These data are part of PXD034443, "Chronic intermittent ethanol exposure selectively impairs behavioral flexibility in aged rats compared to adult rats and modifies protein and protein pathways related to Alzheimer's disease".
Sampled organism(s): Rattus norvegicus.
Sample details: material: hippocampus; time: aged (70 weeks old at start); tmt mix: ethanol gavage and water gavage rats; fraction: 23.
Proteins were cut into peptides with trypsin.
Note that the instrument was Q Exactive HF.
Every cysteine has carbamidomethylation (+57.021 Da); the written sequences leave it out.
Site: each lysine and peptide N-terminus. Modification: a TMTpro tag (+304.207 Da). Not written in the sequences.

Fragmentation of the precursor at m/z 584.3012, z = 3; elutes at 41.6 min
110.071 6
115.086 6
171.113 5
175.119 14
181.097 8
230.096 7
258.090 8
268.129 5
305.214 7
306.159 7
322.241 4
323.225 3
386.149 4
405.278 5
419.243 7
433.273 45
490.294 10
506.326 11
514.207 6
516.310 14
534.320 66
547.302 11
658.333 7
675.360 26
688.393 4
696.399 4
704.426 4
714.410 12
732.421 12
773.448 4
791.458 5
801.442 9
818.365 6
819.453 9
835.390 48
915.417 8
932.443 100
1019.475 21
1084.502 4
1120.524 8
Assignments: 175.119 y1 +R | 306.159 y2 +M | 419.243 y3 +L | 547.302 y4 +Q | 675.360 y5 +Q | 835.390 y6 +C | 932.443 y7 +P | 1019.475 y8 +S | 1120.524 y9 +T | 433.273 b1 +Q | 534.320 b2 +T | 732.421 b4 +PT | 819.453 b5 +S | 658.333 y5-NH3 | 818.365 y6-NH3 | 915.417 y7-NH3 | 516.310 b2-H2O | 714.410 b4-H2O | 801.442 b5-H2O | 405.278 a1 | 506.326 a2 | 704.426 a4 | 791.458 a5 | 230.096 internal PC-CO | 258.090 internal PC | 386.149 internal PCQ | 514.207 internal PCQQ | 305.214 cleaved tag
Matches:
- QTPTSPCQQLMR [high, 99%]
Precursor mass error: -0.5 ppm
Share of listed intensity explained: 89%
Protein's organism: Rattus norvegicus
Precursor neutral mass: 1749.882 Da
Residues the ladder does not order: none